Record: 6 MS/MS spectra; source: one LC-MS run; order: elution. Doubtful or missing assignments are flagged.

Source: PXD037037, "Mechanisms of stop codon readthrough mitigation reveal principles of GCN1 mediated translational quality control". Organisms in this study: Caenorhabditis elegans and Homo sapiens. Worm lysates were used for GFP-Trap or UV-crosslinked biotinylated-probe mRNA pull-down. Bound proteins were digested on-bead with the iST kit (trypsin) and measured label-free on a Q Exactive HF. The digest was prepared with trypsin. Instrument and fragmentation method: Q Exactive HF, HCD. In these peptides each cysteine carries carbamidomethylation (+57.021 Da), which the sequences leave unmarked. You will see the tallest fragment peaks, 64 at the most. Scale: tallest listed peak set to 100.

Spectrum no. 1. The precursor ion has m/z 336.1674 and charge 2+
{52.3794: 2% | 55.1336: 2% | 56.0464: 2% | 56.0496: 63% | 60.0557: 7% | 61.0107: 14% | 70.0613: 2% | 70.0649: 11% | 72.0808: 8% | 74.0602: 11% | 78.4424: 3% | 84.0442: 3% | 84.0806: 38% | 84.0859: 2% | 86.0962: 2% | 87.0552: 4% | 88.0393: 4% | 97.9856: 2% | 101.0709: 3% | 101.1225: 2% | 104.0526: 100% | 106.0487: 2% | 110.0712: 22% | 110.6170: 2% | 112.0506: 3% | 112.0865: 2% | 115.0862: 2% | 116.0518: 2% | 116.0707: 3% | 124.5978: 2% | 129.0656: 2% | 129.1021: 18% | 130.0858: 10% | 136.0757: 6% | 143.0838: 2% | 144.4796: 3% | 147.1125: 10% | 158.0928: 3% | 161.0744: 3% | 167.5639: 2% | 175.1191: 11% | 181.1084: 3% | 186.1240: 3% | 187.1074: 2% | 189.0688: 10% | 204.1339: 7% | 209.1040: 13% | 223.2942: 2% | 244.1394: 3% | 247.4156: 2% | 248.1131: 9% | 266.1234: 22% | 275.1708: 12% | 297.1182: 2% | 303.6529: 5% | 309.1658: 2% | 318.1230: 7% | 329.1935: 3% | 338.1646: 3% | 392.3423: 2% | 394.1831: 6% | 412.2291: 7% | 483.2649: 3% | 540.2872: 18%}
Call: MGAHAGK - 0.99
Peak annotations: 84.08 is imm. K-NH3, 104.05 is imm. M, 110.07 is imm. H, 129.10 is y1-H2O, 130.09 is y1-NH3, 147.11 is y1, 161.07 is a2, 186.12 is y2-H2O, 187.11 is y2-NH3, 189.07 is b2, 204.13 is y2, 266.12 is GAH internal, 275.17 is y3, 412.23 is y4, 483.26 is y5, 540.29 is y6

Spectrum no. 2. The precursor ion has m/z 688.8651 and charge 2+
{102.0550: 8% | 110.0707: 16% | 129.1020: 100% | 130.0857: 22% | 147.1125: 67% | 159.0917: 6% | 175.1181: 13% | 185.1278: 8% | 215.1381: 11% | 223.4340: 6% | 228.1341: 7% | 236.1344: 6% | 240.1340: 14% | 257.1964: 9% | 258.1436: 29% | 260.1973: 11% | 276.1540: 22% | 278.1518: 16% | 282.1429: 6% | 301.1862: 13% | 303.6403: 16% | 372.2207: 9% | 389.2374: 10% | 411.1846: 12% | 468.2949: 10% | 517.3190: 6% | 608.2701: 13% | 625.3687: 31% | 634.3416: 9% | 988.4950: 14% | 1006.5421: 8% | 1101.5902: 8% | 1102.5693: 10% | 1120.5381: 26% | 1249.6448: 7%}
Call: KKDEELSSALEK - 0.99
Peak annotations: 102.06 is imm. E, 129.10 is y1-H2O, 130.09 is y1-NH3, 147.11 is y1, 257.20 is b2, 258.14 is y2-H2O, 276.15 is y2, 372.22 is b3, 389.24 is y3, 634.34 is y6, 988.50 is b9, 1101.59 is b10, 1120.54 is y10

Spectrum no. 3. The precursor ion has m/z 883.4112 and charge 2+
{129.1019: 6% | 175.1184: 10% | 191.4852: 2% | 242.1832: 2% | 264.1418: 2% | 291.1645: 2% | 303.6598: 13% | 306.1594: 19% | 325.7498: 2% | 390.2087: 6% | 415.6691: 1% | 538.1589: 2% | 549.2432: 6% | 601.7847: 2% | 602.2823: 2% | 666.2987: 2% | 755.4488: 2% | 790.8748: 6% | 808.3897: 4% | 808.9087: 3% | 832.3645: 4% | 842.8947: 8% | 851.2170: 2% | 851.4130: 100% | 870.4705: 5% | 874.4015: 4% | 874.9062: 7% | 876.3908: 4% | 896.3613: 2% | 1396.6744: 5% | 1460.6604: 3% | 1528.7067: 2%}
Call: KIEEVRDAM[+15.9949]ENEMR - 0.90
Peak annotations: 175.12 is y1, 242.18 is b2, 306.16 is y2, 549.24 is y4, 755.45 is b6, 832.36 is y7-CH4SO, 851.41 is parent-CH4SO++, 870.47 is b7, 874.40 is parent-H2O++, 874.91 is parent-NH3++, 896.36 is y7, 1396.67 is b12-CH4SO, 1460.66 is b12

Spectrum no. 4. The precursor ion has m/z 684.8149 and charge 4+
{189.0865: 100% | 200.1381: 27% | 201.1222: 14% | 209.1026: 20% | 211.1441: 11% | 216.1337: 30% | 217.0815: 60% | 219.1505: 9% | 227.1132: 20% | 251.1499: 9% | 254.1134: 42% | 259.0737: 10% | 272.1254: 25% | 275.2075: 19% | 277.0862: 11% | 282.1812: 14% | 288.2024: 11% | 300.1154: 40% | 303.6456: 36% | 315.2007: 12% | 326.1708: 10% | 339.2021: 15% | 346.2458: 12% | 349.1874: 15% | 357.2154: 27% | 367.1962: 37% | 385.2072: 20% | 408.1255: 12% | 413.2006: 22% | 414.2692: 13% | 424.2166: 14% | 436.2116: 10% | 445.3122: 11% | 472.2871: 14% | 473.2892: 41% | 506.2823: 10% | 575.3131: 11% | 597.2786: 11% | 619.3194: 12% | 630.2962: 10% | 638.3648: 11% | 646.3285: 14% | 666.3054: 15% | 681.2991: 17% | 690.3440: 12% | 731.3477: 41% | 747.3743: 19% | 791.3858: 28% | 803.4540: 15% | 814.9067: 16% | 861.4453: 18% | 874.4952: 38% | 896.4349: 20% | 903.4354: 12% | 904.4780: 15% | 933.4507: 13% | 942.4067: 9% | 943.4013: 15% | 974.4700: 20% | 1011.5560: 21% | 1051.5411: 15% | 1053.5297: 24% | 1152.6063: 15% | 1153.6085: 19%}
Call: SEMEM[+15.9949]AHLYSLCDAAHAQTEVAKK - 0.60; else SEM[+15.9949]EMAHLYSLCDAAHAQTEVAKK - 0.25
Same sequence; the site is what is uncertain.
Peak annotations, assuming the first: 189.09 is a2, 217.08 is b2, 275.21 is y2, 346.25 is y3, 408.13 is MEM[+15.9949] internal, 445.31 is y4, 506.28 is y9++, 803.45 is y7, 814.91 is y15++, 874.50 is y8, 896.43 is y16++, 1011.56 is y9

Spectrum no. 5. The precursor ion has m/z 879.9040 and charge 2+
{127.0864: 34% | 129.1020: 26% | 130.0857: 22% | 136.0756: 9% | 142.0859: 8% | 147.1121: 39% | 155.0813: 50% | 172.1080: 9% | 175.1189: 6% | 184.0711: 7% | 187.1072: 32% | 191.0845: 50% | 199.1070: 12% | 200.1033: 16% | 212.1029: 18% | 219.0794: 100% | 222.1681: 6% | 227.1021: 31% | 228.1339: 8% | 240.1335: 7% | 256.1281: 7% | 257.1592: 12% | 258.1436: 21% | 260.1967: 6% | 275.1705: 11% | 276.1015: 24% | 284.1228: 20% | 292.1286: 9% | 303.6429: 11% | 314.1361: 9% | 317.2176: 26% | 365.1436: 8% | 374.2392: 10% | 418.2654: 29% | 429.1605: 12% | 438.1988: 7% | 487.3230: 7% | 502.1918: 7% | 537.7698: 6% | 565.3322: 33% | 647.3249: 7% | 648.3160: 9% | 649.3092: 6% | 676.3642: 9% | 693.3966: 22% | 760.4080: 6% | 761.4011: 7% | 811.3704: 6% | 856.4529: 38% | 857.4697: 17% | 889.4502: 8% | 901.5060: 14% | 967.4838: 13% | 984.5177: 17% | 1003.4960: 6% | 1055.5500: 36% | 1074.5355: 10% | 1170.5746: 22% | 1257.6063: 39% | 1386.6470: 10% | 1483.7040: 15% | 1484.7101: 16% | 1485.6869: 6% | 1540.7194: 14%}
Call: M[+15.9949]AGPESDAQYQFTGIK - 0.99
Peak annotations: 129.10 is y1-H2O, 130.09 is y1-NH3, 136.08 is imm. Y, 147.11 is y1, 155.08 is b2-CH4SO, 172.11 is AQ-CO internal, 191.08 is a2, 199.11 is PE-CO internal, 200.10 is AQ internal, 212.10 is b3-CH4SO, 219.08 is b2, 227.10 is PE internal, 260.20 is y2, 276.10 is b3, 284.12 is GPE internal, 292.13 is QY internal, 314.14 is PES internal, 317.22 is y3, 418.27 is y4, 429.16 is PESD internal, 438.20 is b5-CH4SO, 502.19 is b5, 565.33 is y5, 676.36 is y6-NH3, 693.40 is y6, 856.45 is y7, 967.48 is y8-NH3, 984.52 is y8, 1055.55 is y9, 1170.57 is y10, 1257.61 is y11, 1386.65 is y12, 1483.70 is y13, 1484.71 is y13 13C, 1540.72 is y14

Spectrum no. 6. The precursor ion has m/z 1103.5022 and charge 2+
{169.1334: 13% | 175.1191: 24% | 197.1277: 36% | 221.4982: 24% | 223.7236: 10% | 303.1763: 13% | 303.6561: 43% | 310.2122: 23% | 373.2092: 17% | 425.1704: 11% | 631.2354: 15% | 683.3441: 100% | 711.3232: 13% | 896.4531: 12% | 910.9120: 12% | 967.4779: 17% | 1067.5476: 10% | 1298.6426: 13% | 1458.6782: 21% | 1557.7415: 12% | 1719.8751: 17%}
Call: EM[+15.9949]SADVVCMSLANVPPGEQR - 0.90
Peak annotations: 169.13 is VP-CO internal, 175.12 is y1, 197.13 is VP internal, 303.18 is y2, 631.24 is b6-H2O, 683.34 is y6, 896.45 is y8, 1298.64 is y12, 1458.68 is y13, 1557.74 is y14